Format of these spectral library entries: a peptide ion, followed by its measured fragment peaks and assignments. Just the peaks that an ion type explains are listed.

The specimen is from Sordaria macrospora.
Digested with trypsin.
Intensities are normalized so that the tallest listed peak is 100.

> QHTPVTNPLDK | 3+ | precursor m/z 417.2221
```
687.365=27 <y6>,
646.330=5 <b6-H2O>,
586.322=18 <y5>,
563.292=6 <b5>,
545.282=14 <b5-H2O>,
472.276=100 <y4>,
375.224=12 <y3>,
367.170=16 <b3>,
350.147=14 <b3-NH3>,
349.163=13 <b3-H2O>,
326.171=24 <int PLD>,
325.188=6 <int NPL>,
266.125=11 <b2>,
262.139=25 <y2>,
249.099=15 <b2-NH3>,
236.641=16 <y4 2+>,
147.113=14 <y1>,
130.086=6 <y1-NH3>,
129.102=18 <y1-H2O>,
110.071=10 <immonium H>,
101.071=7 <a1>,
87.054=16 <immonium N>
```
Confidence: 0.99